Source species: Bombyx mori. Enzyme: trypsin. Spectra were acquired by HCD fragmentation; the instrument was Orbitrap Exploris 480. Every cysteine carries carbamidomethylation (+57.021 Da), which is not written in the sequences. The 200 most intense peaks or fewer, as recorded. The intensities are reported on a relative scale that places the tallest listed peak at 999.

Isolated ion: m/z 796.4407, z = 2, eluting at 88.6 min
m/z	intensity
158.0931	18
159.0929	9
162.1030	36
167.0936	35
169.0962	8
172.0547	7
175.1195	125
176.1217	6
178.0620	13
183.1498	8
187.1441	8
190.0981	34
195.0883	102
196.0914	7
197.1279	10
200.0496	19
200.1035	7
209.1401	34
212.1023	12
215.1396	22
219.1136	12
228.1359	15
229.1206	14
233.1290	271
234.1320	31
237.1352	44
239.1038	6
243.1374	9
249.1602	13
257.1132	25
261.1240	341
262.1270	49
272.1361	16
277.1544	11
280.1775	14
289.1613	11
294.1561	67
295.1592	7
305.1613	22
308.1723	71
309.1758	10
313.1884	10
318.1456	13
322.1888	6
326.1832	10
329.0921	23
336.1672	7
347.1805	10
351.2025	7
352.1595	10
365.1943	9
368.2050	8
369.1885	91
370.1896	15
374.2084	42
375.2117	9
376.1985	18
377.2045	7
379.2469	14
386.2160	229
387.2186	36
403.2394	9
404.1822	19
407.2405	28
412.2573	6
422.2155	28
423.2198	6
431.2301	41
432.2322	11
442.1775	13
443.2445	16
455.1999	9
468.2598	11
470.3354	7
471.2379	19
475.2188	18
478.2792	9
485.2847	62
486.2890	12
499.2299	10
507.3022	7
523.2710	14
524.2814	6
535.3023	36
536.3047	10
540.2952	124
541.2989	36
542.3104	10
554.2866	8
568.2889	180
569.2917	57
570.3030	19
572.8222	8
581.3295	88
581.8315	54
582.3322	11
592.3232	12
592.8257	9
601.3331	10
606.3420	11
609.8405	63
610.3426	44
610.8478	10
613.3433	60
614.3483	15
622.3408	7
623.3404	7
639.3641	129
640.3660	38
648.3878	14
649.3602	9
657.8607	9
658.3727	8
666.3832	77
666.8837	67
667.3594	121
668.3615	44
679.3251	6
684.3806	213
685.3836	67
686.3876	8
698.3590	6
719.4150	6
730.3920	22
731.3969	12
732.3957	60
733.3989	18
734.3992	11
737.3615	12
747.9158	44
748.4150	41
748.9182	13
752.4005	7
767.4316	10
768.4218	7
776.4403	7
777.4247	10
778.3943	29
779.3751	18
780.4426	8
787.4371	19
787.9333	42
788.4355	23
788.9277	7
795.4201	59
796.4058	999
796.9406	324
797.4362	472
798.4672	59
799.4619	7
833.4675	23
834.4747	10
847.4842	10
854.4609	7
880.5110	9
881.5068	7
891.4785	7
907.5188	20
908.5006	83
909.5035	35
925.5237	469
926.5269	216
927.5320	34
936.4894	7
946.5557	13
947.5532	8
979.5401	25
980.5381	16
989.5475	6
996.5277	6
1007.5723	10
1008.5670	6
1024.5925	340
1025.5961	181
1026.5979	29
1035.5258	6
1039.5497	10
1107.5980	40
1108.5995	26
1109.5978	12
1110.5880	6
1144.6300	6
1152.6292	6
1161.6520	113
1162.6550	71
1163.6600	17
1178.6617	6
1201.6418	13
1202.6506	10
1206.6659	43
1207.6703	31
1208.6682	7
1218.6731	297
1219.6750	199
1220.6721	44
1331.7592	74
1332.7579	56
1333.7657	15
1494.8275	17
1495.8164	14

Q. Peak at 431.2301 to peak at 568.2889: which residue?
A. The step is 137.0588; histidine (H) has residue mass 137.0589 and matches it.

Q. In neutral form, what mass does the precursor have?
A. Evaluating 2 × (m/z − 1.00728) gives 1590.867 Da.

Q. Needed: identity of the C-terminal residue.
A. Arginine (R).

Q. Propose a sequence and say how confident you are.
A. PYIGHVQIAQVPNR
How sure: 99%

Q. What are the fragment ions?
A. 175.1195 (y_1); 289.1613 (y_2); 386.2160 (y_3); 485.2847 (y_4); 613.3433 (y_5); 684.3806 (y_6); 925.5237 (y_8); 1024.5925 (y_9); 1161.6520 (y_10); 581.3295 (y_10^2); 1218.6731 (y_11); 609.8405 (y_11^2); 1331.7592 (y_12); 666.3832 (y_12^2); 1494.8275 (y_13); 747.9158 (y_13^2); 261.1240 (b_2); 374.2084 (b_3); 431.2301 (b_4); 568.2889 (b_5); 667.3594 (b_6); 908.5006 (b_8); 979.5401 (b_9); 1107.5980 (b_10); 1206.6659 (b_11); 158.0931 (y_1-17); 272.1361 (y_2-17); 368.2050 (y_3-18); 369.1885 (y_3-17); 468.2598 (y_4-17); 780.4426 (y_7-17); 1007.5723 (y_9-17); 1144.6300 (y_10-17); 572.8222 (y_10-17^2); 1201.6418 (y_11-17); 601.3331 (y_11-17^2); 778.3943 (b_7-17); 891.4785 (b_8-17); 233.1290 (a_2); 540.2952 (a_5); 639.3641 (a_6); 880.5110 (a_8); 787.4371 (prec-18^2); 787.9333 (prec-17^2); 167.0936 (int GH-28); 195.0883 (int GH); 197.1279 (int VP); 200.1035 (int AQ); 209.1401 (int HV-28); 212.1023 (int PN); 228.1359 (int VQ); 237.1352 (int HV); 249.1602 (int YI-28); 277.1544 (int YI); 294.1561 (int GHV); 308.1723 (int IGH); 313.1884 (int QIA); 365.1943 (int HVQ); 407.2405 (int IGHV); 412.2573 (int VQIA); 422.2155 (int GHVQ); 471.2379 (int YIGH); 478.2792 (int HVQI); 176.1217 (y_1 13C); 196.0914 (int GH 13C); 234.1320 (a_2 13C); 262.1270 (b_2 13C); 295.1592 (int GHV 13C); 309.1758 (int IGH 13C); 370.1896 (y_3-17 13C); 375.2117 (b_3 13C); 387.2186 (y_3 13C); 423.2198 (int GHVQ 13C); 432.2322 (b_4 13C); 486.2890 (y_4 13C); 541.2989 (a_5 13C); 569.2917 (b_5 13C); 581.8315 (y_10^2 13C); 582.3322 (y_10^2 13C2); 610.3426 (y_11^2 13C); 610.8478 (y_11^2 13C2); 614.3483 (y_5 13C); 640.3660 (a_6 13C); 666.8837 (y_12^2 13C); 668.3615 (b_6 13C); 685.3836 (y_6 13C); 686.3876 (y_6 13C2); 748.4150 (y_13^2 13C); 748.9182 (y_13^2 13C2); 788.4355 (prec-17^2 13C); 881.5068 (a_8 13C); 909.5035 (b_8 13C); 926.5269 (y_8 13C); 927.5320 (y_8 13C2); 980.5381 (b_9 13C); 1008.5670 (y_9-17 13C); 1025.5961 (y_9 13C); 1026.5979 (y_9 13C2); 1108.5995 (b_10 13C); 1109.5978 (b_10 13C2); 1162.6550 (y_10 13C); 1163.6600 (y_10 13C2); 1202.6506 (y_11-17 13C); 1207.6703 (b_11 13C); 1208.6682 (b_11 13C2); 1219.6750 (y_11 13C); 1220.6721 (y_11 13C2); 1332.7579 (y_12 13C); 1333.7657 (y_12 13C2)

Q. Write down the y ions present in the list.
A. y1, y2, y3, y4, y5, y6, y8, y9, y10, y11, y12 and y13.

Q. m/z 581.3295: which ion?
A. What appears at m/z 581.3295 is y_10^2, namely the last 10 residues (HVQIAQVPNR), charge 2+.